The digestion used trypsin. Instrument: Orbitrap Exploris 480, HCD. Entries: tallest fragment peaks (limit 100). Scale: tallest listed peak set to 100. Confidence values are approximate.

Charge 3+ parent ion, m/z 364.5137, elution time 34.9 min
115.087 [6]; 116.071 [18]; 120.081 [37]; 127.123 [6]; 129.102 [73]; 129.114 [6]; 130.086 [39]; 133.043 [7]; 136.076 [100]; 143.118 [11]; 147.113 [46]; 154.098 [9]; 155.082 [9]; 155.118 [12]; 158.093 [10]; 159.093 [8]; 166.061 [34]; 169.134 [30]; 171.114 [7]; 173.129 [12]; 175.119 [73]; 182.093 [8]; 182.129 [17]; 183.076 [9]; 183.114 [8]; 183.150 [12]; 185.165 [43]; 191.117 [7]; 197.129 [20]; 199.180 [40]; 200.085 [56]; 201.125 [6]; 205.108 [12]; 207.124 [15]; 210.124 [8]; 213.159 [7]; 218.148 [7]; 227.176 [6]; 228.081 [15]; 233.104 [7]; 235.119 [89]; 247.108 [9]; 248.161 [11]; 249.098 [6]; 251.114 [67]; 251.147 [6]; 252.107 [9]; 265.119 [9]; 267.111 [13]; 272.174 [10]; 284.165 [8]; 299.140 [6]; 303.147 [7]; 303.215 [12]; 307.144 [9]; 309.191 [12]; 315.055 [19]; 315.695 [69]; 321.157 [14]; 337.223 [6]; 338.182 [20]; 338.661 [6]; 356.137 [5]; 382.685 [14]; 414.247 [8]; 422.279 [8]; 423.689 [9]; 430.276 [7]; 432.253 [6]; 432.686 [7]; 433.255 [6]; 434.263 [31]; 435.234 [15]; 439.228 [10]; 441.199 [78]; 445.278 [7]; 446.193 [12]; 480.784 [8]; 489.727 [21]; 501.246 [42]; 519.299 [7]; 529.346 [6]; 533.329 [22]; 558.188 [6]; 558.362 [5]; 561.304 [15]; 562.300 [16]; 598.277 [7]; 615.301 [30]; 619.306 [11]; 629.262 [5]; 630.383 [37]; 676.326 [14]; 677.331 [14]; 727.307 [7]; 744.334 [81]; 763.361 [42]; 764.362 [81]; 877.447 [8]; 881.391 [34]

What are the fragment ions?
175.119 -> y1, 338.182 -> y2, 501.246 -> y3, 744.334 -> y5, 881.391 -> y6, 441.199 -> y6^2, 489.727 -> y7^2, 158.093 -> y1-NH3, 321.157 -> y2-NH3, 727.307 -> y5-NH3, 432.686 -> y6-NH3^2, 183.150 -> a2, 129.114 -> immonium R, 136.076 -> immonium Y

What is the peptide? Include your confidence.
  IPHENYYR	99%

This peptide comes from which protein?
Large ribosomal subunit protein uL15m (101742656, A0A8R1WN32), residues 76 to 83.